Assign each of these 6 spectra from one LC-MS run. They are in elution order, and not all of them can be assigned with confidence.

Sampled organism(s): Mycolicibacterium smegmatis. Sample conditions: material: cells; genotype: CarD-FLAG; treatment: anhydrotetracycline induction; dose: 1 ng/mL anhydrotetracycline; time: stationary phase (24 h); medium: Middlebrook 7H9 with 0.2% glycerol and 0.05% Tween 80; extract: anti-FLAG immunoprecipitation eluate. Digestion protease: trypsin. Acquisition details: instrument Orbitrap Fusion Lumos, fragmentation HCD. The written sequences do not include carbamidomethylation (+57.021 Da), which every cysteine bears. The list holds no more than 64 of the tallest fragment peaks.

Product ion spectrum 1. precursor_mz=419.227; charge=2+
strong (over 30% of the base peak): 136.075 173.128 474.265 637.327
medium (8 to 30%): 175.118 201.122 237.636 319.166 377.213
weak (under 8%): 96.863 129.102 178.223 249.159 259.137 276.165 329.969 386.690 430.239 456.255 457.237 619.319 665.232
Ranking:
1. SLYPTTR 95%
Calculated mass: 836.4392 Da
Protein's organism: Mycolicibacterium smegmatis
Labelled peaks:
- 136.075: immonium Y
- 173.128: a2
- 175.118: y1
- 201.122: b2
- 237.636: y4 2+
- 259.137: y2-NH3
- 276.165: y2
- 319.166: y5 2+
- 377.213: y3
- 456.255: y4-H2O
- 457.237: y4-NH3
- 474.265: y4
- 619.319: y5-H2O
- 637.327: y5

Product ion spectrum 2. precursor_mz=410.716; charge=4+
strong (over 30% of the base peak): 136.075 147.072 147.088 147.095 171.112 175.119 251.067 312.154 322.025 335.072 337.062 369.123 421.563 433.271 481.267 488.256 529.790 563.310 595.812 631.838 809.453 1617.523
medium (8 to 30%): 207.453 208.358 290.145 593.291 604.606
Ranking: unknown

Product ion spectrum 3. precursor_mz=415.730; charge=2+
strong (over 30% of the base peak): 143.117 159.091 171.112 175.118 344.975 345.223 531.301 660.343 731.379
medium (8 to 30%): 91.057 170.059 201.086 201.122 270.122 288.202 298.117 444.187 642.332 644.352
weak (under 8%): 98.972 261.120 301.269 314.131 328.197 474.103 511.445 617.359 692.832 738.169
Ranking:
1. VAEWGIR 98%
Calculated mass: 829.4446 Da
Protein's organism: Mycolicibacterium smegmatis
Labelled peaks:
- 143.117: a2
- 159.091: immonium W
- 171.112: b2
- 175.118: y1
- 201.086: int. AE
- 288.202: y2
- 328.197: y3-NH3
- 345.223: y3
- 444.187: int. AEWG
- 531.301: y4
- 642.332: y5-H2O
- 660.343: y5
- 731.379: y6

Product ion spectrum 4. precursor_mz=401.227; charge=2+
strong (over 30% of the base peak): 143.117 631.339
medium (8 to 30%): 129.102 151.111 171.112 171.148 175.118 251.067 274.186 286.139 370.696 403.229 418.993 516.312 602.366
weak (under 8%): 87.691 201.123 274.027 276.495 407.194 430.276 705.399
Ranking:
1. GIDLEVR 85%
Calculated mass: 800.4392 Da
Labelled peaks:
- 143.117: a2
- 171.112: b2
- 175.118: y1
- 274.186: y2
- 286.139: b3
- 403.229: y3
- 516.312: y4
- 631.339: y5

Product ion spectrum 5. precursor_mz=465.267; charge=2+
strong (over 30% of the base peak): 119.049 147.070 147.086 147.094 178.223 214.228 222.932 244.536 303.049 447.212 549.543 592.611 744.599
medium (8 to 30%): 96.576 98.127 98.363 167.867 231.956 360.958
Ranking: none found

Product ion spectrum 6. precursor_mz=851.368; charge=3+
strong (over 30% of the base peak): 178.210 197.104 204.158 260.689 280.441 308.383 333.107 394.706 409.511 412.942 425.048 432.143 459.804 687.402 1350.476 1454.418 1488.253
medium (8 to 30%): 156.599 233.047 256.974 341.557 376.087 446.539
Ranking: no reliable match